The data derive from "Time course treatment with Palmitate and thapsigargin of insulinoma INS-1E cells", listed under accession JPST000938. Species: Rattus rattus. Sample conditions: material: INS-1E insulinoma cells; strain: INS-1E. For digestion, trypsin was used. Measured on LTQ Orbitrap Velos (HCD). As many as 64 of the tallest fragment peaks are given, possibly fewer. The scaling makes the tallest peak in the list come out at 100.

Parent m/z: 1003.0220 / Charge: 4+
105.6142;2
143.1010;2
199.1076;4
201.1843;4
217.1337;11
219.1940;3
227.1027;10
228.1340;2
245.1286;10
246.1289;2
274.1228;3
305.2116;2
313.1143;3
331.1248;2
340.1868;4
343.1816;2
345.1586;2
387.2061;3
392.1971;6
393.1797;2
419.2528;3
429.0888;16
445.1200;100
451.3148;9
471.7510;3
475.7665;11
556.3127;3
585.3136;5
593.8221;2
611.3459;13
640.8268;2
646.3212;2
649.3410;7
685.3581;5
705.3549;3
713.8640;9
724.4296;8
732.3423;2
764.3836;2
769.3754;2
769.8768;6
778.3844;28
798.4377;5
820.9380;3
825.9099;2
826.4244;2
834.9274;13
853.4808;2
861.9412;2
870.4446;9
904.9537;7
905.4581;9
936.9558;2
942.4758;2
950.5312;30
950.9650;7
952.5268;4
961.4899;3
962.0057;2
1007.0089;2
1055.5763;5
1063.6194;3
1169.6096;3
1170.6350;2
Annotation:
| m/z | ion |
|---|---|
| 199.1076 | int PE-CO |
| 217.1337 | int PF-CO |
| 227.1027 | int PE |
| 228.1340 | int LN |
| 245.1286 | int PF |
| 246.1289 | int C[Carbamidomethyl]L-CO |
| 274.1228 | int C[Carbamidomethyl]L |
| 305.2116 | tag ion |
| 313.1143 | int QSD-H2O |
| 331.1248 | int QSD |
| 340.1868 | int LPE |
| 343.1816 | b3²⁺ |
| 345.1586 | int LAC[Carbamidomethyl] |
| 387.2061 | int C[Carbamidomethyl]LL |
| 392.1971 | int PFF |
| 419.2528 | b1 |
| 451.3148 | y1 |
| 471.7510 | b6²⁺ |
| 475.7665 | y5²⁺ |
| 556.3127 | b2 |
| 585.3136 | b8²⁺ |
| 611.3459 | y2 |
| 640.8268 | b9-NH3²⁺ |
| 649.3410 | b9²⁺ |
| 685.3581 | b3 |
| 705.3549 | b10-NH3²⁺ |
| 713.8640 | b10²⁺ |
| 724.4296 | y3 |
| 769.3754 | b11-H2O²⁺ |
| 769.8768 | b11-NH3²⁺ |
| 778.3844 | b11²⁺ |
| 798.4377 | b4 |
| 825.9099 | b12-H2O²⁺ |
| 826.4244 | b12-NH3²⁺ |
| 834.9274 | b12²⁺ |
| 853.4808 | y4 |
| 861.9412 | b13-NH3²⁺ |
| 870.4446 | b13²⁺ |
| 950.5312 | y5 |
| 1007.0089 | b15²⁺ |
| 1055.5763 | b7 |
| 1063.6194 | y6 |
| 1169.6096 | b8 |
Rank 1: [iTRAQ8plex]-NHELSGLNQEELAC[Carbamidomethyl]LLVQSDPFFLPEIC[Carbamidomethyl]K[iTRAQ8plex], 99%
Modified residues: an iTRAQ 8-plex tag on the N-terminus, carbamidomethylation on C14, carbamidomethylation on C28 and an iTRAQ 8-plex tag on K29 | Theoretical neutral mass: 4008.0586 Da | Precursor error: +0.1 ppm | Intensity explained: 60% | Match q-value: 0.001 | Measured neutral mass: 4008.059 Da